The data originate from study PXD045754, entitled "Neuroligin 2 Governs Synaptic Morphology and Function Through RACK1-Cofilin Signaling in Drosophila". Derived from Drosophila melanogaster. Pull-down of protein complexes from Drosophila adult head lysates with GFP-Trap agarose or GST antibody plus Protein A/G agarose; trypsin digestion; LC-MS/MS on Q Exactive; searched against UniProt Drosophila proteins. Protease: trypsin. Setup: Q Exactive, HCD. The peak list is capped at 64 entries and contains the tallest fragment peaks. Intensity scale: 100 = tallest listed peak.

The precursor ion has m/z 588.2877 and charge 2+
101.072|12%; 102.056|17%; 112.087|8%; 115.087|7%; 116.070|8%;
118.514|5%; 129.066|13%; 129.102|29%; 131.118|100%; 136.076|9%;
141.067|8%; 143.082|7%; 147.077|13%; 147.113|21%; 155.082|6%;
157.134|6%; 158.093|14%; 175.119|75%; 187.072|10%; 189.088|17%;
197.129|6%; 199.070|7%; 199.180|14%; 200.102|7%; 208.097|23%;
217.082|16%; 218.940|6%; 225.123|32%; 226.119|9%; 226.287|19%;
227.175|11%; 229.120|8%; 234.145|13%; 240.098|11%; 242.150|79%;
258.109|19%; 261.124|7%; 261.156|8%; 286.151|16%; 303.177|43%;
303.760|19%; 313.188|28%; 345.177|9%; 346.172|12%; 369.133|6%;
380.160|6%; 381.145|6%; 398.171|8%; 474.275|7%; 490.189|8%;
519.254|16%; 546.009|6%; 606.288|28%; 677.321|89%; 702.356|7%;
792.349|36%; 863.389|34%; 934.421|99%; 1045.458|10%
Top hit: LQAADASSEQR
Reliability: 99%
Molecular formula: C46H78N16O20; Observed mass: 1174.561 Da; Residues whose order the peaks leave open: L1-Q2, S8-E9
Matched peaks: 934.421 [y_9], 677.321 [y_6], 242.150 [b_2], 175.119 [y_1], 303.177 [y_2], 792.349 [y_7], 863.389 [y_8], 225.123 [b_2-NH3], 606.288 [y_5], 313.188 [b_3], 258.109 [internal EQ], 102.056 [immonium E], 189.088 [internal SE-CO], 217.082 [internal SE], 286.151 [y_2-NH3], 519.254 [y_4], 158.093 [y_1-NH3], 101.072 [immonium Q], 240.098 [internal EQ-H2O], 1045.458 [y_10-NH3], 187.072 [internal AD], 112.087 [immonium R-NH3], 143.082 [internal AA], 199.070 [internal SE-H2O], 115.087 [internal AA-CO], 200.102 [internal QA]